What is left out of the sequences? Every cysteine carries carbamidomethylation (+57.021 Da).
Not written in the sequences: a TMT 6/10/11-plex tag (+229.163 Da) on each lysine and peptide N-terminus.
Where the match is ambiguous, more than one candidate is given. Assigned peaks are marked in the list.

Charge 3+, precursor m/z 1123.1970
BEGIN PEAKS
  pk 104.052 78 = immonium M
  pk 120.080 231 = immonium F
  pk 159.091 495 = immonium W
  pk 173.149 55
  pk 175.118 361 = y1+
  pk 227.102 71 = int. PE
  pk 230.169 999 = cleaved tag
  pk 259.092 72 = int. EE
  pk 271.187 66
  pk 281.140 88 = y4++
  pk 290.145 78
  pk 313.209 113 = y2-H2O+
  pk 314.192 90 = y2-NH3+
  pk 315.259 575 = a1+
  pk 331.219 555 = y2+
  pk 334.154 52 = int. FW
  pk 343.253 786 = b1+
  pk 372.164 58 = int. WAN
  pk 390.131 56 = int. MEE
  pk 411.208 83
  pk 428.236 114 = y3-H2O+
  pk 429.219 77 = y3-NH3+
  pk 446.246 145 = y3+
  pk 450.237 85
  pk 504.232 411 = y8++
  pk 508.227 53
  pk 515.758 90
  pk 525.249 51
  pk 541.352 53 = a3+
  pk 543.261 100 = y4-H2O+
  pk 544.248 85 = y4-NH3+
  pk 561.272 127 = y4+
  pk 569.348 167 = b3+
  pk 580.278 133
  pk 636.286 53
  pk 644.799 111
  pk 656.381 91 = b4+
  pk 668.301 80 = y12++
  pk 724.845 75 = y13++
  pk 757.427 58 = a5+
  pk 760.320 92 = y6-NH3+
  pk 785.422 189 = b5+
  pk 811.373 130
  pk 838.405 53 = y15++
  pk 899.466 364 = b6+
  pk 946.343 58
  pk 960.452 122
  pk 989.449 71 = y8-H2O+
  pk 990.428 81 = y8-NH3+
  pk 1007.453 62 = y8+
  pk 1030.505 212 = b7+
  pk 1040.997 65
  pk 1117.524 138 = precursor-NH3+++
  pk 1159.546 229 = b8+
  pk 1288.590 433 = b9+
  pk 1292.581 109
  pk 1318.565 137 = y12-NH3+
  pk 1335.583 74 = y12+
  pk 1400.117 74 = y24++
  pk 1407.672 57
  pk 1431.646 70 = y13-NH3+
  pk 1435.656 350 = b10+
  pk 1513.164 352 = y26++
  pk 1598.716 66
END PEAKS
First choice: LPESENMEEFWANLIGGVDMVTDDDRR
ID confidence: high, 99%
Molecular formula: C141[13C]4H224N37[15N]O50S2
Theoretical neutral mass: 3366.5699 Da
Precursor error: -0.2 ppm
Backbone bonds with an ion: 17 of 26
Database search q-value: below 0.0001
Protein's organism: Felis catus
Precursor neutral mass: 3366.569 Da

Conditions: The material is from Felis catus. Conditions of this sample: material: kidney cortex. enzyme=trypsin. These spectra were measured on Orbitrap Fusion Lumos.